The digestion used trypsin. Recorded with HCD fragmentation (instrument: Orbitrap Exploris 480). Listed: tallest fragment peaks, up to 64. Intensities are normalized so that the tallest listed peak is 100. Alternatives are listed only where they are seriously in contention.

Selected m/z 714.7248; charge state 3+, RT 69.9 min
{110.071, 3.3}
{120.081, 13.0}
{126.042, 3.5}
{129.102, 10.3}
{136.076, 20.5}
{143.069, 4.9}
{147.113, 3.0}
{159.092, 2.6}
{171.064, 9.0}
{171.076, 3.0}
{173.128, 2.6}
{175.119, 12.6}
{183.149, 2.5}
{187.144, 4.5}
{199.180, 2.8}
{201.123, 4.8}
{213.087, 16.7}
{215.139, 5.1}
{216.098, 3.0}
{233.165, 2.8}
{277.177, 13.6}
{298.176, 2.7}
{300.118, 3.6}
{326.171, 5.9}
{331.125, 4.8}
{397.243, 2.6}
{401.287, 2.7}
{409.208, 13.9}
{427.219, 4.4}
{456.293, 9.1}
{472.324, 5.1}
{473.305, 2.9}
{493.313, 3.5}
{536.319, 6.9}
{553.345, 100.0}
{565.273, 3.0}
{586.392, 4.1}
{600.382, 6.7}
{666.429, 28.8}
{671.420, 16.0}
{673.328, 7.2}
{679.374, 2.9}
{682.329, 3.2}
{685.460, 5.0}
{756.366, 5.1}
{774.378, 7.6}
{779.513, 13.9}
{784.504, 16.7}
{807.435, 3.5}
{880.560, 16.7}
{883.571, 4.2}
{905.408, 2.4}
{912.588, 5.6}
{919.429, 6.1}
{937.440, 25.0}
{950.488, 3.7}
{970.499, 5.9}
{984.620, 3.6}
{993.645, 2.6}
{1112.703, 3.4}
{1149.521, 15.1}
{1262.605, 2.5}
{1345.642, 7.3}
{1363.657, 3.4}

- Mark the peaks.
  136.076 → immonium Y
159.092 → immonium W
175.119 → y(1)
187.144 → internal-IT-28
213.087 → internal-PD
215.139 → internal-IT
277.177 → y(5)^2
326.171 → internal-PDI
427.219 → internal-PDIT
456.293 → y(4)
536.319 → y(5)-17
553.345 → y(5)
666.429 → y(6)
673.328 → b(6)
682.329 → b(12)^2
756.366 → b(7)-18
774.378 → b(7)
779.513 → y(7)
880.560 → y(8)
919.429 → b(8)-18
937.440 → b(8)
993.645 → y(9)
1149.521 → b(10)
1262.605 → b(11)
1345.642 → b(12)-18
1363.657 → b(12)

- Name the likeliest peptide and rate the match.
  KWETGATYPDITLLPPIAR
Confidence: 99%

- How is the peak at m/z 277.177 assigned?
  m/z 277.177: y(5)^2, the last 5 residues (PPIAR), charge 2+.

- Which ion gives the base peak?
  The m/z 553.345 peak is y(5), meaning the last 5 residues (PPIAR), charge 1+.

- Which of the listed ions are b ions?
  b6, b7, b8, b10, b11 and b12.

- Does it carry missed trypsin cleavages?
  n = 1; after K1.